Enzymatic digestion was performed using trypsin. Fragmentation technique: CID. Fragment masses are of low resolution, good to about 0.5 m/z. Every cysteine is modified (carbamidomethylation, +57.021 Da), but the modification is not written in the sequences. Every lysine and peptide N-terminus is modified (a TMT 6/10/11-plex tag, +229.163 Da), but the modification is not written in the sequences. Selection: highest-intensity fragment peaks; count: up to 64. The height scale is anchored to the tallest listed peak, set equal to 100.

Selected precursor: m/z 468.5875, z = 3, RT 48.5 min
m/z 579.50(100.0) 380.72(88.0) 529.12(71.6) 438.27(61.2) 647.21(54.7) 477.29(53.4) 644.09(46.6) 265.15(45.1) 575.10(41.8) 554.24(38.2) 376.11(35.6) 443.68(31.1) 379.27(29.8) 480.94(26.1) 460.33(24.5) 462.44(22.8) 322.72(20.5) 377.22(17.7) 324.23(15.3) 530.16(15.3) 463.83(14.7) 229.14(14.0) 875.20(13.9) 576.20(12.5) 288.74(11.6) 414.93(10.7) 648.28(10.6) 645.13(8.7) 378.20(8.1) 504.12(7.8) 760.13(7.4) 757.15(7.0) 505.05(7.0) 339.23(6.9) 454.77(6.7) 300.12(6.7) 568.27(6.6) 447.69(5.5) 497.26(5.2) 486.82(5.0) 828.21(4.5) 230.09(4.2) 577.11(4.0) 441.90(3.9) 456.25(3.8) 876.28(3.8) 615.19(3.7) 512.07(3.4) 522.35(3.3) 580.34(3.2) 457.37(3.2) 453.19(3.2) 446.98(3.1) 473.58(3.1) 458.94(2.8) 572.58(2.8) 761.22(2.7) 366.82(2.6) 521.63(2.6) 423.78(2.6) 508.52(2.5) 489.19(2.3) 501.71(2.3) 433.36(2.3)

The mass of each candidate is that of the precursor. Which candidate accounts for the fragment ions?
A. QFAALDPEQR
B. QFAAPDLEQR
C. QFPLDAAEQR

Result: A, QFAALDPEQR.

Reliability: 0.99
Peaks accounted for: 529.12 y4 | 265.15 y4 2+ | 644.09 y5 | 322.72 y5 2+ | 757.15 y6 | 379.27 y6 2+ | 828.21 y7 | 288.74 b3 2+ | 647.21 b4 | 324.23 b4 2+ | 380.72 b5 2+ | 875.20 b6 | 438.27 b6 2+ | 615.19 b9 2+ | 512.07 y4-NH3 | 477.29 a2 | 414.93 y7 2+ or y3-NH3 | 462.44 p-H2O 3+ | 530.16 y4 M+1 | 645.13 y5 M+1 | 648.28 b4 M+1 | 876.28 b6 M+1